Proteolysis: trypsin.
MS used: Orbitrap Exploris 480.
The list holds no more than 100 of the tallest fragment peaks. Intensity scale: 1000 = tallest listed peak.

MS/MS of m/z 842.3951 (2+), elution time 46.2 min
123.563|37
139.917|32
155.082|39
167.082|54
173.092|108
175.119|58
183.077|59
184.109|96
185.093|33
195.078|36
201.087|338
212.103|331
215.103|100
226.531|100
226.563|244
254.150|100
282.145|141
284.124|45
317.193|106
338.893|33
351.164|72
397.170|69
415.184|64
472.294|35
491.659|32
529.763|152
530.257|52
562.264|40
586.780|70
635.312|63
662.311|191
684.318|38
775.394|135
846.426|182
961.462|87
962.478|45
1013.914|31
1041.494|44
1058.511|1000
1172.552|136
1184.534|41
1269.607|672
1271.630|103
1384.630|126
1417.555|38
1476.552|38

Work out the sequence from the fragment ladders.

The precursor at m/z 842.3951 with charge 2+ has a neutral mass of 1682.776 Da.

In the y series, reading runs from the C-terminus and begins at water plus a proton (19.018):
y1 175.119: +156.101 = R
y3 317.193: +142.074 = tentatively A + A
y(n) 662.311: +345.118 = an unresolved gap
y(n) 775.394: +113.083 = L/I
y(n) 846.426: +71.032 = A
y(n) 961.462: +115.036 = D
y(n) 1058.511: +97.049 = P
y(n) 1172.552: +114.041 = N
y(n) 1269.607: +97.055 = P
y(n) 1384.630: +115.023 = D
From: last y ion; to: whole peptide (MH+); difference: 299.15 = maybe L/I + W; order not shown

b series, N-terminal residue first, counted from a proton (1.007):
b2 201.087: +200.080 = maybe A + E; order not shown
b4 415.184: +214.097 = maybe D + V; order not shown

Across the two ladders, b 201.087 to the complement of y 1384.630: 99.07 = V

Sequence with mass gaps: (200.080 Da)VDPNPDAL(345.118 Da)(142.074 Da)R. Leu and Ile weigh the same, so both are written L.

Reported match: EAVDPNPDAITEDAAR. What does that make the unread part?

EA accounts for the 200.080 gap (calc. 200.080).
TED accounts for the 345.118 gap (calc. 345.117).
AA accounts for the 142.074 gap (calc. 142.074).
Its calculated mass is 1682.775 Da, and the precursor gives 1682.776.

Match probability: 0.99
Labelled peaks:
* 175.12 = y1+
* 317.19 = y3+
* 662.31 = y6+
* 775.39 = y7+
* 846.43 = y8+
* 961.46 = y9+
* 1058.51 = y10+
* 529.76 = y10++
* 1172.55 = y11+
* 586.78 = y11++
* 1269.61 = y12+
* 635.31 = y12++
* 1384.63 = y13+
* 201.09 = b2+
* 415.18 = b4+
* 1041.49 = y10-NH3+
* 183.08 = b2-H2O+
* 282.15 = b3-H2O+
* 397.17 = b4-H2O+
* 173.09 = a2+
* 184.11 = int. PN-CO
* 212.10 = int. PN
* 215.10 = int. VD
* 284.12 = int. PDA